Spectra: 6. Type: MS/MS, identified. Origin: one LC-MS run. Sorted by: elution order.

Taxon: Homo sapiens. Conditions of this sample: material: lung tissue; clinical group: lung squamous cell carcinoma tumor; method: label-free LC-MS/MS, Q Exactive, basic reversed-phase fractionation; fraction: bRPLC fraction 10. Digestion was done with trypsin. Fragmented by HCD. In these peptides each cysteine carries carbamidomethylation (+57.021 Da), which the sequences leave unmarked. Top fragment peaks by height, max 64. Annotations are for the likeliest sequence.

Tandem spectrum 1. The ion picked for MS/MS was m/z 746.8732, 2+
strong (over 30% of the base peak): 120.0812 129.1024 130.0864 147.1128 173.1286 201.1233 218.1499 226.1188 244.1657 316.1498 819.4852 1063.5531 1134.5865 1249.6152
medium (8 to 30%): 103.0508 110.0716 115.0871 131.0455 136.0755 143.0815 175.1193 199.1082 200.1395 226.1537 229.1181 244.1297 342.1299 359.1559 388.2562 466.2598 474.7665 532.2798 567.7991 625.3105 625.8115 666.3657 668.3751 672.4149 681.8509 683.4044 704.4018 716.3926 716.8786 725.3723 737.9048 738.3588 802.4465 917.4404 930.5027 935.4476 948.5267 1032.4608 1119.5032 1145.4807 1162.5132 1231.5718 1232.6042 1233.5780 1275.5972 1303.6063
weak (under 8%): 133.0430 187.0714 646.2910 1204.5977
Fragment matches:
mz,ion
147.1128,y1 +K
218.1499,y2 +A
388.2562,y4 +GL
672.4149,y6 +RQ
819.4852,y7 +F
948.5267,y8 +E
474.7665,y8++
1063.5531,y9 +D
532.2798,y9++
1134.5865,y10 +A
567.7991,y10++
1249.6152,y11 +D
625.3105,y11++
681.8509,y12++ +L
131.0455,b1 +[Carbamyl]-S
244.1297,b2 +L
359.1559,b3 +D
1162.5132,b10
1275.5972,b11 +L
129.1024,y1-H2O
130.0864,y1-NH3
200.1395,y2-H2O
201.1233,y2-NH3
226.1188,b2-H2O
1145.4807,b10-NH3
103.0508,a1
738.3588,p-NH3++
187.0714,internal DA
229.1181,internal LD
120.0812,Imm-F
625.8115,y11++ isotope
Top hit: [Carbamyl]-SLDADEFRQGLAK (almost certain)

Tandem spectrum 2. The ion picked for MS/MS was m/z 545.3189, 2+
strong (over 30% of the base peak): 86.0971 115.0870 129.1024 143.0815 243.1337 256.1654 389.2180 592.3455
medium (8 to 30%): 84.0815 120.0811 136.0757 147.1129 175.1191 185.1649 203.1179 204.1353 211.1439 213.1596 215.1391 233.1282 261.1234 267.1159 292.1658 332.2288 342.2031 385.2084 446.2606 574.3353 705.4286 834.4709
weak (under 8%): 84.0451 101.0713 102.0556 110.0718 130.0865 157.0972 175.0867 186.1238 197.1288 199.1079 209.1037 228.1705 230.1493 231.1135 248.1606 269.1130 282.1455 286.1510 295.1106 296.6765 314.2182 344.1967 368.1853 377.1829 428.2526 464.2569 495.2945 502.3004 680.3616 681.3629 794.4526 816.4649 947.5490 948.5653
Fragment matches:
mz,ion
147.1129,y1 +K
204.1353,y2 +G
332.2288,y3 +K
495.2945,y4 +Y
592.3455,y5 +P
296.6765,y5++
705.4286,y6 +I
834.4709,y7 +E
947.5490,y8 +L
143.0815,b1 +[Carbamyl]-V
256.1654,b2 +L
385.2084,b3 +E
129.1024,y1-H2O
130.0865,y1-NH3
186.1238,y2-H2O
314.2182,y3-H2O
816.4649,y7-H2O
115.0870,a1
228.1705,a2
211.1439,internal IP
215.1391,internal LE-CO
233.1282,internal PY-CO
243.1337,internal LE
261.1234,internal PY
292.1658,internal YK
389.2180,internal PYK
502.3004,internal IPYK
84.0451,Imm-E-H2O
84.0815,Imm-K-NH3
86.0971,Imm-L/I
102.0556,Imm-E
136.0757,Imm-Y
Top hit: [Carbamyl]-VLEIPYKGK (almost certain)

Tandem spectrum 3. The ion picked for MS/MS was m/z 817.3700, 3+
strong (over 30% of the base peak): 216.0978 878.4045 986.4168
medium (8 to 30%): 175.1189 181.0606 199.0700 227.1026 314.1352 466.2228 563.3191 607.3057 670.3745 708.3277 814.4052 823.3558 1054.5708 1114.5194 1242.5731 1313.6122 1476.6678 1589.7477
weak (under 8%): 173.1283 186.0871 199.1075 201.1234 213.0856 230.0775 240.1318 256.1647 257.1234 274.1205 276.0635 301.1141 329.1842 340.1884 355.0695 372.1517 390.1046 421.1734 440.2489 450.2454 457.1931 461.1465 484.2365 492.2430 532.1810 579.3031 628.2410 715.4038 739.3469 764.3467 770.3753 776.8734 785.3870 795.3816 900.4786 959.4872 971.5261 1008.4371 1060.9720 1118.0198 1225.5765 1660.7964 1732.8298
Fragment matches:
mz,ion
175.1189,y1 +R
450.2454,y3 +FQ
708.3277,y5 +EE
823.3558,y6 +D
986.4168,y7 +Y
1114.5194,y8 +K
1242.5731,y9 +Q
1313.6122,y10 +A
1476.6678,y11 +Y
1589.7477,y12 +L
795.3816,y12++
1660.7964,y13 +A
216.0978,b2 +SQ
329.1842,b3 +I
199.0700,b2-NH3
256.1647,internal AAL
274.1205,internal IC
276.0635,internal CD
Top hit: SQICDN[Deamidated]AALYAQKYDEEFQR (highly likely); or SQICDNAALYAQKYDEEFQR at M+1 (less likely)
Either deamidation, or the instrument picked a heavier isotope.

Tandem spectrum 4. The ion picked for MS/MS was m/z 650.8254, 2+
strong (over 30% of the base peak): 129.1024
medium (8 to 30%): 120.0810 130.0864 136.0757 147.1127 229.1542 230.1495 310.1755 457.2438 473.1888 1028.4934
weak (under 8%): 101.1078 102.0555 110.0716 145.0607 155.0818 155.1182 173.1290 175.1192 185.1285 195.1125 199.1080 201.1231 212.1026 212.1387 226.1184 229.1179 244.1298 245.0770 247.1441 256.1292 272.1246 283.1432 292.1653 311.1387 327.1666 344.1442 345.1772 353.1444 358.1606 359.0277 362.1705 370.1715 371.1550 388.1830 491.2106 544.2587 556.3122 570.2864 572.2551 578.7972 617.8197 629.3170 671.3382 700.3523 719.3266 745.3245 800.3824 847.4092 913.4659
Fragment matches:
mz,ion
147.1127,y1 +K
310.1755,y2 +Y
457.2438,y3 +F
556.3122,y4 +V
671.3382,y5 +D
800.3824,y6 +E
913.4659,y7 +I
1028.4934,y8 +D
578.7972,y9++ +K
145.0607,b1 +[Carbamyl]-T
388.1830,b3 +KD
129.1024,y1-H2O
130.0864,y1-NH3
292.1653,y2-H2O
327.1666,y5-H2O++
570.2864,y9-NH3++
256.1292,b2-NH3
370.1715,b3-H2O
371.1550,b3-NH3
201.1231,internal DI-CO
229.1179,internal DI
244.1298,internal KD
245.0770,internal ED
247.1441,internal VF
283.1432,internal FY-CO
311.1387,internal FY
344.1442,internal EDV
358.1606,internal DIE
362.1705,internal DVF
473.1888,internal DIED
491.2106,internal EDVF
101.1078,Imm-K
102.0555,Imm-E
120.0810,Imm-F
136.0757,Imm-Y
Top hit: [Carbamyl]-TKDIEDVFYK (almost certain)

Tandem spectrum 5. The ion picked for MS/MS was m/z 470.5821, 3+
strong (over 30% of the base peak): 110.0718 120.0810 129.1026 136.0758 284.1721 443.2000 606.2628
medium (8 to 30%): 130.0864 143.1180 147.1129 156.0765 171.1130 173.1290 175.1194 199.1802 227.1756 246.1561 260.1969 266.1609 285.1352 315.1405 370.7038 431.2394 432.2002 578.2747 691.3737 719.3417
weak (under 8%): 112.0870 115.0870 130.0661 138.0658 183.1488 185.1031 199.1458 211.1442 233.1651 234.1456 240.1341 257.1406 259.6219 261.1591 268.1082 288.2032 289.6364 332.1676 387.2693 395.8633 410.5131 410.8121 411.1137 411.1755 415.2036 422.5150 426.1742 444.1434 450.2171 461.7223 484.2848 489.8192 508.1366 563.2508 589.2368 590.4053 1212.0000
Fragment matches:
mz,ion
147.1129,y1 +K
284.1721,y2 +H
431.2394,y3 +F
315.1405,b2 +[Carbamyl]-DR
443.2000,b3 +Q
606.2628,b4 +Y
719.3417,b5 +L
129.1026,y1-H2O
130.0864,y1-NH3
266.1609,y2-H2O
426.1742,b3-NH3
589.2368,b4-NH3
415.2036,a3
199.1802,internal LL-CO
227.1756,internal LL
233.1651,internal LF-CO
257.1406,internal FH-CO
261.1591,internal LF
285.1352,internal FH
432.2002,internal FFH
110.0718,Imm-H
112.0870,Imm-R-NH3
120.0810,Imm-F
136.0758,Imm-Y
Top hit: [Carbamyl]-DRQYLLFFHK (almost certain)

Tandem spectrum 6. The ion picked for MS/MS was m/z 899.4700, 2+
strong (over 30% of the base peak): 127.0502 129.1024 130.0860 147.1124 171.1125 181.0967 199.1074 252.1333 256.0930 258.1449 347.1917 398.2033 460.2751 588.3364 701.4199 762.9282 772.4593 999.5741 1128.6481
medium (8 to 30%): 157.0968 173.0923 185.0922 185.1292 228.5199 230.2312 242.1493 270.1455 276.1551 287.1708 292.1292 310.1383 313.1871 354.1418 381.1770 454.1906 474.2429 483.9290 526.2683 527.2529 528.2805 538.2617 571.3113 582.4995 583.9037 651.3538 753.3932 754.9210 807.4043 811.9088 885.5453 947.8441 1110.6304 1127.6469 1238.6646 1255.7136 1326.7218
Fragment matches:
mz,ion
147.1124,y1 +K
276.1551,y2 +E
347.1917,y3 +A
460.2751,y4 +L
588.3364,y5 +Q
701.4199,y6 +L
772.4593,y7 +A
885.5453,y8 +L
999.5741,y9 +N
1127.6469,y10 +Q
1255.7136,y11 +Q
1326.7218,y12 +A
762.9282,y14++ +PT
129.1024,y1-H2O
130.0860,y1-NH3
258.1449,y2-H2O
571.3113,y5-NH3
1110.6304,y10-NH3
1238.6646,y11-NH3
256.0930,b2-H2O
454.1906,b4-H2O
171.1125,internal PT-CO
173.0923,internal TA
181.0967,internal PT-H2O
185.1292,internal LA
199.1074,internal PT
242.1493,internal LQ
252.1333,internal PTA-H2O
270.1455,internal PTA
313.1871,internal ALQ
398.2033,internal PTAQ
Top hit: [Carbamyl]-TEPTAQQNLALQLAEK (almost certain)